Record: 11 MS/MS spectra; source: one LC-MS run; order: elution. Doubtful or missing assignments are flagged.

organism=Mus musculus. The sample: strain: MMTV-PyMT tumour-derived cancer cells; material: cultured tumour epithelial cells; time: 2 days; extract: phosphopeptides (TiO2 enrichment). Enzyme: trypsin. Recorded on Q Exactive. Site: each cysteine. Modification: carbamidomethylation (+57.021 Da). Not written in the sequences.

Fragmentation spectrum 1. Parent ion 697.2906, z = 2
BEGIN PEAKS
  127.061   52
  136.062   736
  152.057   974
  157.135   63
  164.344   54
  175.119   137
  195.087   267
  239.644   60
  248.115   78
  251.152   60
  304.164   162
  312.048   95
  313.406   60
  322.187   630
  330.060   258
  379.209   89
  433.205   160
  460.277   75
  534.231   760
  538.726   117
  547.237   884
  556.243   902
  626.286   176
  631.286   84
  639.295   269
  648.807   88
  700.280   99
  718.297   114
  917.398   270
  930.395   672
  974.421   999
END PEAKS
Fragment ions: 175.119 y1, 304.164 y2, 433.205 y3, 322.187 b3, 379.209 b4, 718.297 y6-H3PO4, 917.398 y8-H3PO4, 974.421 y9-H3PO4, 556.243 y10-H3PO4++, 157.135 a2
Best match: ALHGAQTS(+79.97)DEER, favoured, 65%; ALHGAQT(+79.97)SDEER, outside chance, 30%

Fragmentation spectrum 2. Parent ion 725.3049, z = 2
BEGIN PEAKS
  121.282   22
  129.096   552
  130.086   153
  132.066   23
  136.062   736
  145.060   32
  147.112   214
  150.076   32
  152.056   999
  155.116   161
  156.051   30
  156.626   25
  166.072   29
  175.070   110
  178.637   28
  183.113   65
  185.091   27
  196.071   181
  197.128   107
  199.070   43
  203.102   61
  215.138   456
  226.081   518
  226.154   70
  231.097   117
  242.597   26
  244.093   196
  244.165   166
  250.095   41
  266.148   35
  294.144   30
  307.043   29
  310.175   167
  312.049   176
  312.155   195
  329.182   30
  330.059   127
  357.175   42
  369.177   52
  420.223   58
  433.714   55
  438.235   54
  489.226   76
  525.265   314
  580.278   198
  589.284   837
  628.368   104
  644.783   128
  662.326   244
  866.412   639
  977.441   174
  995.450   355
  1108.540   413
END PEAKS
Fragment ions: 147.112 y1, 310.175 y2, 438.235 y3, 525.265 y4, 662.326 y5, 866.412 y7, 433.714 y7++, 995.450 y8, 1108.540 y9, 175.070 b2, 130.086 y1-NH3, 420.223 y3-H2O, 977.441 y8-H2O, 489.226 y8-H2O++, 589.284 y10-H3PO4++, 244.093 b3-H3PO4, 357.175 b4-H3PO4
Best match: SSS(+79.97)LEGFHSQYK, secure, 98%
Elemental formula: C60H89N16O24P; Mass error: -1.4 ppm

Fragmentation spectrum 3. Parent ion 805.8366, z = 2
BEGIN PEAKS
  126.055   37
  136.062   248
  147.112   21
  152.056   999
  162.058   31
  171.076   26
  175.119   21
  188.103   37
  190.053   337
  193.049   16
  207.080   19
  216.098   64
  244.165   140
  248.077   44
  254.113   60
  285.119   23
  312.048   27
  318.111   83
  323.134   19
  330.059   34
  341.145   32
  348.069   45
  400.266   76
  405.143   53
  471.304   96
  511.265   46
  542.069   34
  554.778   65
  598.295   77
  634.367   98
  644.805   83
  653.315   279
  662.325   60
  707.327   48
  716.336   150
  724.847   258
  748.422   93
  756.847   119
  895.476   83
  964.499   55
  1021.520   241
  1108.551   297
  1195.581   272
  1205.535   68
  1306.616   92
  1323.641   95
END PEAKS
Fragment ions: 147.112 y1, 244.165 y2, 400.266 y3, 471.304 y4, 634.367 y5, 895.476 y7, 190.053 b1, 318.111 b2, 405.143 b3, 964.499 y8-H3PO4, 1021.520 y9-H3PO4, 511.265 y9-H3PO4++, 1108.551 y10-H3PO4, 554.778 y10-H3PO4++, 1195.581 y11-H3PO4, 598.295 y11-H3PO4++, 1323.641 y12-H3PO4, 662.325 y12-H3PO4++, 254.113 b2-CH4SO, 341.145 b3-CH4SO, 162.058 a1, 756.847 precursor-H3PO4++, 188.103 int(QS-CO), 216.098 int(QS)
Best match: (+42.01)-M(+15.99)QSSGS(+79.97)FNYARPK, secure, 99%
Elemental formula: C65H100N19O25PS; Mass error: -0.6 ppm

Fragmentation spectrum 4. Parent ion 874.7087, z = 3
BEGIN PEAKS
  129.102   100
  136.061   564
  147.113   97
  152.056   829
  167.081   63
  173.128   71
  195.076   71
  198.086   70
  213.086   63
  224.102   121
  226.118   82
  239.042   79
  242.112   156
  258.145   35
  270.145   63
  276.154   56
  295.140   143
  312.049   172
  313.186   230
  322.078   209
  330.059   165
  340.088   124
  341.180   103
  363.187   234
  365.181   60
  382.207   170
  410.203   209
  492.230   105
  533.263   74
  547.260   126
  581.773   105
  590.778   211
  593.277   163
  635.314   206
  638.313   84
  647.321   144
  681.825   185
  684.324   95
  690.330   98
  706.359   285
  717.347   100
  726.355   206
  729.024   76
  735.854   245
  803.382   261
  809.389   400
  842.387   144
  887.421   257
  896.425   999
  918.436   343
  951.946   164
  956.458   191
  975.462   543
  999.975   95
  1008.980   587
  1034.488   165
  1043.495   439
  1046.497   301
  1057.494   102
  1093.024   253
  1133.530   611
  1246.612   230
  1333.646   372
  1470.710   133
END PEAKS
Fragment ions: 147.113 y1, 276.154 y2, 363.187 y3, 492.230 y4, 593.277 y5, 706.359 y6, 918.436 y8, 975.462 y9, 1046.497 y10, 1133.530 y11, 1246.612 y12, 1333.646 y13, 1470.710 y14, 735.854 y14++, 896.425 y17++, 1008.980 y19++, 239.042 b2, 340.088 b3, 129.102 y1-H2O, 258.145 y2-H2O, 803.382 y7-H2O, 887.421 y17-H2O++, 951.946 y18-NH3++, 999.975 y19-H2O++, 1043.495 y20-H3PO4++, 1093.024 y21-H3PO4++, 242.112 b3-H3PO4, 322.078 b3-H2O, 341.180 b4-H3PO4, 213.086 int(PD), 226.118 int(PQ), 410.203 int(PQPS), 547.260 int(PQPSH), 684.324 int(PQPSHH)
Best match: S(+79.97)ATVS(+79.97)PQPSHHSLSAGPDLTESEK, probable, 95%
Elemental formula: C103H166N30O46P2; Mass error: -0.2 ppm

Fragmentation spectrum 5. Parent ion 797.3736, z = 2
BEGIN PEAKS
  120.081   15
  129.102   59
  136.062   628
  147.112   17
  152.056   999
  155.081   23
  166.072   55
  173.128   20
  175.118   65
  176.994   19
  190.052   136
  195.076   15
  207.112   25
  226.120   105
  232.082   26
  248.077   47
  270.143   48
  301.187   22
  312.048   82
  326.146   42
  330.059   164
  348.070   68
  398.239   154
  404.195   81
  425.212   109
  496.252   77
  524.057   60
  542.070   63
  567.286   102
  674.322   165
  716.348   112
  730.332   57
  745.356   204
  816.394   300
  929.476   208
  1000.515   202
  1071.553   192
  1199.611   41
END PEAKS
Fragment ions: 175.118 y1, 674.322 y8, 745.356 y9, 816.394 y10, 929.476 y11, 1000.515 y12, 1071.553 y13, 1199.611 y15, 226.120 b3-H3PO4, 425.212 b6-H3PO4, 496.252 b7-H3PO4, 567.286 b8-H3PO4, 129.102 a2
Best match: VGS(+79.97)AGAAALAAGGAGGAER, secure, 99%
Elemental formula: C61H105N22O26P; Mass error: +1.2 ppm

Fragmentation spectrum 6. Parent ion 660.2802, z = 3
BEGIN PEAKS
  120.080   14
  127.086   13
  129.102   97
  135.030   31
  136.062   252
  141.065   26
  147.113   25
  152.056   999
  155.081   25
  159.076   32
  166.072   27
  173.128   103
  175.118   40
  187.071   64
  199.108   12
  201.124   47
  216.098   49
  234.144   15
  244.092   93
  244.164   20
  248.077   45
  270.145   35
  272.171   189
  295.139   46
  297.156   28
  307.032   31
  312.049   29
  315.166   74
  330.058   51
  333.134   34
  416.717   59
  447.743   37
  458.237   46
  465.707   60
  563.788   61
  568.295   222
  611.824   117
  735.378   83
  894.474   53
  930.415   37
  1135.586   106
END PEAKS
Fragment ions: 175.118 y1, 272.171 y2, 333.134 y5++, 930.415 y8, 465.707 y8++, 187.071 b2, 244.092 b3, 735.378 y7-H3PO4, 416.717 y8-H3PO4++, 159.076 a2, 216.098 a3, 297.156 int(VSQ-H2O), 315.166 int(VSQ)
Best match: GEGVSQVGPGT(+79.97)PPAPES(+79.97)PR, uncertain, 50%; GEGVS(+79.97)QVGPGTPPAPES(+79.97)PR, uncertain, 40%

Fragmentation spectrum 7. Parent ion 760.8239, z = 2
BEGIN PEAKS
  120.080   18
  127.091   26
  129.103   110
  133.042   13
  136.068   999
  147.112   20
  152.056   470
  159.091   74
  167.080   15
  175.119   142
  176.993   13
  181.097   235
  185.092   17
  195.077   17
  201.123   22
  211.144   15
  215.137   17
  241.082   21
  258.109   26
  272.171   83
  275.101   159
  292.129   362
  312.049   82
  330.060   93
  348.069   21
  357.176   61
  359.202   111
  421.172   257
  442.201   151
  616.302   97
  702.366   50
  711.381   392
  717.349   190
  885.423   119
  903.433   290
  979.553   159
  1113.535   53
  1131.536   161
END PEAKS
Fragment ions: 175.119 y1, 272.171 y2, 359.202 y3, 292.129 b2, 421.172 b3, 616.302 y6-H3PO4, 717.349 y7-H3PO4, 903.433 y8-H3PO4, 1131.536 y10-H3PO4, 275.101 b2-NH3, 357.176 int(QEV), 159.091 imm(W)
Best match: YQEVWTS(+79.97)STSPR, uncertain, 50%; YQEVWTSS(+79.97)TSPR, outside chance, 30%; YQEVWTSST(+79.97)SPR, outside chance, 10%; YQEVWT(+79.97)SSTSPR, outside chance, 5%

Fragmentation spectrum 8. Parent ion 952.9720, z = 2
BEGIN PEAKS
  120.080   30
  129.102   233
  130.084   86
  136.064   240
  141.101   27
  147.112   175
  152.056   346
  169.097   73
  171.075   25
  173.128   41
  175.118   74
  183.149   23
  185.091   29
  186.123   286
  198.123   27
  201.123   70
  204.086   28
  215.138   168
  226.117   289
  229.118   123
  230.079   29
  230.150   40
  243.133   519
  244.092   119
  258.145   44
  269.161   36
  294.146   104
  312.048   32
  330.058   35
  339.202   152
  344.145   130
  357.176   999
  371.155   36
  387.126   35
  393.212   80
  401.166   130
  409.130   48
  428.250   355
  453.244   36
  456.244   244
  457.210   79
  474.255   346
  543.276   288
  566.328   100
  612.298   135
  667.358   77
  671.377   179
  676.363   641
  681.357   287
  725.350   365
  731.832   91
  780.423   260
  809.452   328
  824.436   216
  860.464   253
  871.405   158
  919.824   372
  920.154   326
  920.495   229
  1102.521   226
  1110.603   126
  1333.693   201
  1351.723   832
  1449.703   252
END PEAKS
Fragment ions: 147.112 y1, 474.255 y4, 1449.703 y12, 725.350 y12++, 243.133 b2, 357.176 b3, 456.244 b4, 681.357 b6, 129.102 y1-H2O, 130.084 y1-NH3, 258.145 y2-H2O, 543.276 y5-H3PO4, 671.377 y6-H3PO4, 1351.723 y12-H3PO4, 676.363 y12-H3PO4++, 667.358 b12-H3PO4++, 871.405 b15-NH3++, 215.138 a2, 428.250 a4, 198.123 int(PQ-CO), 201.123 int(LD-CO), 226.117 int(PQ), 229.118 int(LD), 244.092 int(EN), 339.202 int(PQL), 453.244 int(PQLN), 566.328 int(PQLNL)
Best match: LENVPQLNLDKS(+79.97)PTEK, secure, 99%
Elemental formula: C79H134N21O31P; Mass error: +0.1 ppm

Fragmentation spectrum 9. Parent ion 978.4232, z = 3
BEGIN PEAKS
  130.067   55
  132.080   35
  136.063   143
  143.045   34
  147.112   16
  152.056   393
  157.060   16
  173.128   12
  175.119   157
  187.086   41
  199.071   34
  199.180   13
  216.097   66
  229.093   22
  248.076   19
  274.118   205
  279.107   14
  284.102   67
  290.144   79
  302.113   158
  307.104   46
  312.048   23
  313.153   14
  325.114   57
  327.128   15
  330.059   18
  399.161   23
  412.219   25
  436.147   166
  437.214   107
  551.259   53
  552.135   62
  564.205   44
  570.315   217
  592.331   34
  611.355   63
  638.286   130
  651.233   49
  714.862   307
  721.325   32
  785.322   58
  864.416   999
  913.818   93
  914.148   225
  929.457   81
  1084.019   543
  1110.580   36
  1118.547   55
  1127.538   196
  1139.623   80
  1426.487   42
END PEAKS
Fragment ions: 175.119 y1, 1139.623 y10, 570.315 y10++, 714.862 y13++, 864.416 y16++, 1084.019 y21++, 1127.538 y22++, 199.071 b2, 552.135 b5, 325.114 b4-H3PO4, 216.097 int(QS), 327.128 int(PDGG)
Best match: (-17.03)-QSS(+79.97)GEQSPDGGLPSDSSDGQGERPLNLR, favoured, 80%; (-17.03)-QS(+79.97)SGEQSPDGGLPSDSSDGQGERPLNLR, outside chance, 5%

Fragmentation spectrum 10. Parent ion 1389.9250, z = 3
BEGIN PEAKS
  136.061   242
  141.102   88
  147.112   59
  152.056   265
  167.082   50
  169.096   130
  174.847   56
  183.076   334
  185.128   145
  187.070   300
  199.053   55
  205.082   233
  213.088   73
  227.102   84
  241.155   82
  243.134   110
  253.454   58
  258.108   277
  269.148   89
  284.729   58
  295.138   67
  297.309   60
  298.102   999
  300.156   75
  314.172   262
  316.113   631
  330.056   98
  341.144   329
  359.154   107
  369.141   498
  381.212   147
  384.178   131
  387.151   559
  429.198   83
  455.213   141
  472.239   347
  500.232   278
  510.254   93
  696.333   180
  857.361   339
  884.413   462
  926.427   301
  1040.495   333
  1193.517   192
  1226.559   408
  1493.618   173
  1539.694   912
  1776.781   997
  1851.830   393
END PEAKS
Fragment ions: 147.112 y1, 381.212 y3, 510.254 y4, 696.333 y5, 884.413 y7, 1040.495 y9, 1226.559 y11, 1539.694 y14, 1851.830 y18, 926.427 y18++, 316.113 b3, 387.151 b4, 500.232 b5, 183.076 b2-H2O, 298.102 b3-H2O, 369.141 b4-H2O, 359.154 a4, 472.239 a5, 141.102 int(PA-CO), 169.096 int(PA), 185.128 int(AL), 187.070 int(AD), 227.102 int(PE), 258.108 int(QE), 300.156 int(DAL)
Best match: EADALPASTQEQDQAHGSSS(+79.97)PEPAGSPSEGEGVSTWESFK, uncertain, 50%; EADALPASTQEQDQAHGSS(+79.97)SPEPAGSPSEGEGVSTWESFK, outside chance, 15%; EADALPAS(+79.97)TQEQDQAHGSSSPEPAGSPSEGEGVSTWESFK, outside chance, 10%; EADALPASTQEQDQAHGS(+79.97)SSPEPAGSPSEGEGVSTWESFK, outside chance, 10%

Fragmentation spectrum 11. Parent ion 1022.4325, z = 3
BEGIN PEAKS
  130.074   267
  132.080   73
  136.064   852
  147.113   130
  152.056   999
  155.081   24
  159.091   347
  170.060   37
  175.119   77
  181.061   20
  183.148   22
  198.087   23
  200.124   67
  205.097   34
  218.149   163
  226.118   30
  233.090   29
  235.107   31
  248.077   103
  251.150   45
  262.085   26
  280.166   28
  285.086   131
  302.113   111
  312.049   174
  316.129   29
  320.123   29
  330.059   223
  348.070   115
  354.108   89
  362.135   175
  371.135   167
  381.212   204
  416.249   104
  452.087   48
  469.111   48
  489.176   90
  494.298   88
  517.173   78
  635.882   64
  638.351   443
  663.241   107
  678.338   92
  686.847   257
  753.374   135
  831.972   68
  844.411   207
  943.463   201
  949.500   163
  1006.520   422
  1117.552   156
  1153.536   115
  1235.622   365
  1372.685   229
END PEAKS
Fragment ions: 147.113 y1, 218.149 y2, 381.212 y3, 494.298 y4, 638.351 y6, 753.374 y7, 949.500 y9, 1006.520 y10, 1235.622 y12, 1372.685 y13, 686.847 y13++, 943.463 y18++, 302.113 b2, 469.111 b3, 1117.552 y11-NH3, 678.338 y13-NH3++, 371.135 b3-H3PO4, 663.241 b5-H3PO4, 155.081 int(GP), 235.107 int(YA), 251.150 int(LH), 262.085 int(NM(+15.99)), 159.091 imm(W)
Best match: WDS(+79.97)YENM(+15.99)SADGEVLHTQGPVDGSLYAK, probable, 95%
Elemental formula: C129H190N33O50PS; Mass error: -1.3 ppm